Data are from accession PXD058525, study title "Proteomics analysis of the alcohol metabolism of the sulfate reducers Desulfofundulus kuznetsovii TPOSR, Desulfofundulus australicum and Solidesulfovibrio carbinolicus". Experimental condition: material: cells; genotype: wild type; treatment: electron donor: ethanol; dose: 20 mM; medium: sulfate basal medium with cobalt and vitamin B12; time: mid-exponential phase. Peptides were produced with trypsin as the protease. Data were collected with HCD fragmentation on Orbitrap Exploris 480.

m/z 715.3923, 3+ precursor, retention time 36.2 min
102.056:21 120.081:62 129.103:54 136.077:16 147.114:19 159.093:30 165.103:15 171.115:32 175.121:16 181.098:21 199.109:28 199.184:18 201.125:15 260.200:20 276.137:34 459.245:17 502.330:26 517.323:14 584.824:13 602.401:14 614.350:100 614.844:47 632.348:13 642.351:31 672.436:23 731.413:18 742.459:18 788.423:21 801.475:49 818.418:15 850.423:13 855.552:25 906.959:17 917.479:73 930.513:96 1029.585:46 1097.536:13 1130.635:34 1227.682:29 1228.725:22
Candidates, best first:
#1 FQKIDVGEPTVEEAVEILK (99%)
Elemental formula: C97H158N22O32
Share of listed intensity explained: 73%
Bonds covered: 14 of 18
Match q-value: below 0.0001
Fragment ions: y11^2 (614.350); y8 (930.513); b8 (917.479); Imm-F (120.081); y1-H2O (129.103); y7 (801.475); y9 (1029.585); y10 (1130.635); b2 (276.137); AV internal (171.115); y11 (1227.682); PT internal (199.109); y4 (502.330); y6 (672.436); PT-H2O internal (181.098); Imm-E (102.056); b7 (788.423); y2 (260.200); y1 (147.114); b6 (731.413); b8^2 (459.245); TV internal (201.125); b4 (517.323); b5 (632.348)